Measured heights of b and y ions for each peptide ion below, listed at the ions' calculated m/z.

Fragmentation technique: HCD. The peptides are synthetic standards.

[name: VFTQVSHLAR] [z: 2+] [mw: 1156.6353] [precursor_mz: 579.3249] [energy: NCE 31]
             ProductMz    RelativeIntensity %                  label
--------------------------------------------------------------------
              1058.574                     10                     y9
               983.531                      2                     b9
               912.494                     26                     b8
               911.506                    100                     y8
               810.458                     42                     y7
               799.410                      1                     b7
               682.399                     65                     y6
               583.331                     80                     y5
               575.319                      3                     b5
               529.791                     45                   y9^2
               496.299                     17                     y4
               476.250                      8                     b4
               456.751                     18                   b8^2
               456.257                     65                   y8^2
               405.733                      9                   y7^2
               359.240                     11                     y3
               348.192                      9                     b3
               341.703                      3                   y6^2
               292.169                      1                   y5^2
               247.144                     41                     b2
               246.156                     10                     y2
               175.119                     12                     y1

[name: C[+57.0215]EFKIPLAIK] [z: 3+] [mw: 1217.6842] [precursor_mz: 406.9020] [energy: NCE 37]
             ProductMz    RelativeIntensity %                  label
--------------------------------------------------------------------
               678.328                      7                     b5
               654.455                      4                     y6
               565.244                      5                     b4
               541.371                     40                     y5
               444.318                     35                     y4
               437.149                     43                     b3
               331.234                     46                     y3
               290.081                    100                     b2
               283.126                      3                   b4^2
               271.189                     21                   y5^2
               260.197                     36                     y2
               147.113                     63                     y1

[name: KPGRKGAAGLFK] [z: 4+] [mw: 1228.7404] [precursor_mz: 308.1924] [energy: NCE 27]
             ProductMz    RelativeIntensity %                  label
--------------------------------------------------------------------
               535.324                      5                     y5
               502.804                     12                  y10^2
               468.791                      2                  b10^2
               464.287                     33                     y4
               439.278                      3                     b4
               412.248                     32                   b9^2
               407.265                      8                     y3
               383.738                      2                   b8^2
               367.889                     42                  y11^3
               294.181                    100                     y2
               283.176                      3                     b3
               275.168                      2                   b9^3
               232.647                      2                   y4^2
               226.155                      3                     b2
               204.136                     10                   y3^2
               147.594                      4                   y2^2
               147.113                     57                     y1
               147.097                      3                   b4^3

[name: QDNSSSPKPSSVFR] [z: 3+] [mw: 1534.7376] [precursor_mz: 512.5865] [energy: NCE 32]
             ProductMz    RelativeIntensity %                  label
--------------------------------------------------------------------
              1091.584                      1                    y10
              1004.552                      1                     y9
               917.520                      7                     y8
               820.468                      4                     y7
               716.285                      1                     b7
               704.347                     13                  y13^2
               692.373                    100                     y6
               646.833                     16                  y12^2
               619.232                      1                     b6
               595.320                     17                     y5
               589.812                     20                  y11^2
               546.296                     15                  y10^2
               514.736                      1                  b10^2
               508.288                     10                     y4
               502.780                     26                   y9^2
               459.264                     17                   y8^2
               445.168                      1                     b4
               421.256                      3                     y3
               410.737                      7                   y7^2
               358.136                      2                     b3
               346.690                     26                   y6^2
               322.187                      5                     y2
               244.093                      5                     b2
               211.132                      1                   y3^2
               175.119                      5                     y1

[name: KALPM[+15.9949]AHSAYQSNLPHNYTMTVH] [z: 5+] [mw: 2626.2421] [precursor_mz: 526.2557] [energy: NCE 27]
             ProductMz    RelativeIntensity %                  label
--------------------------------------------------------------------
              1099.499                      5                     y9
               865.387                      9                     y7
               771.362                      5                  y13^2
               708.340                     26                  b13^2
               707.333                     28                  y12^2
               663.817                     18                  y11^2
               651.319                      8                  b12^2
               626.309                      8                  b17^3
               607.803                     30                  b11^2
               606.795                     22                  y10^2
               588.281                     11                     y5
               550.253                    100                   y9^2
               543.774                     58                  b10^2
               510.257                      4                  b14^3
               501.727                     20                   y8^2
               487.233                     25                     y4
               462.242                     39                   b9^2
               426.723                      7                   b8^2
               405.538                      3                  b11^3
               383.207                      6                   b7^2
               356.193                     14                     y3
               313.223                      5                     b3
               255.145                      9                     y2
               200.139                      7                     b2
               156.077                     79                     y1

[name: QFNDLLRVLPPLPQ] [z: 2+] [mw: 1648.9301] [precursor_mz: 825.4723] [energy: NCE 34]
             ProductMz    RelativeIntensity %                  label
--------------------------------------------------------------------
              1521.879                      1                    y13
              1406.815                     20                    b12
              1374.810                      2                    y12
              1293.731                      1                    b11
              1260.767                      1                    y11
              1196.679                      1                    b10
              1145.740                      1                    y10
              1099.626                     17                     b9
              1032.656                      2                     y9
               986.542                      4                     b8
               919.572                      1                     y8
               887.473                      3                     b7
               752.438                      1                  b13^2
               731.372                      1                     b6
               703.911                      1                  b12^2
               647.369                      3                  b11^2
               618.288                      1                     b5
               598.843                      3                  b10^2
               551.319                     34                     y5
               550.317                      1                   b9^2
               505.204                      1                     b4
               493.775                      2                   b8^2
               454.266                      2                     y4
               444.240                      1                   b7^2
               390.177                      1                     b3
               357.213                      1                     y3
               276.134                      1                     b2
               244.129                    100                     y2
               147.076                     16                     y1

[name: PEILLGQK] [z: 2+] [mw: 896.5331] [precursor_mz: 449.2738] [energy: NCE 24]
             ProductMz    RelativeIntensity %                  label
--------------------------------------------------------------------
               800.488                     65                     y7
               671.445                    100                     y6
               558.361                     46                     y5
               453.271                     14                     b4
               445.277                     29                     y4
               340.187                     29                     b3
               332.193                     24                     y3
               227.103                     90                     b2
               147.113                     33                     y1

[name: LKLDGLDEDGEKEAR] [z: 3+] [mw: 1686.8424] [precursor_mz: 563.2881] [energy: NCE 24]
             ProductMz    RelativeIntensity %                  label
--------------------------------------------------------------------
              1218.560                      1                    y11
              1185.563                      1                    b11
              1161.538                      1                    y10
              1056.521                      1                    b10
              1048.454                      1                     y9
               999.499                      2                     b9
               933.427                      1                     y8
               884.472                      1                     b8
               804.385                      1                     y7
               787.886                      3                  y14^2
               757.373                      1                  b14^2
               755.430                      2                     b7
               723.839                    100                  y13^2
               721.854                      4                  b13^2
               689.358                      2                     y6
               667.297                     28                  y12^2
               657.333                      1                  b12^2
               640.403                      1                     b6
               632.336                      1                     y5
               609.784                     19                  y11^2
               593.285                      1                  b11^2
               581.273                      2                  y10^2
               528.764                      1                  b10^2
               527.319                      1                     b5
               524.731                      3                   y9^2
               503.294                      2                     y4
               500.253                      1                   b9^2
               470.297                      3                     b4
               467.217                      5                   y8^2
               442.740                      1                   b8^2
               402.696                      5                   y7^2
               378.219                      1                   b7^2
               375.199                      2                     y3
               355.270                      5                     b3
               345.182                     12                   y6^2
               316.672                      1                   y5^2
               252.150                      1                   y4^2
               246.156                      7                     y2
               242.186                     22                     b2
               175.119                      1                     y1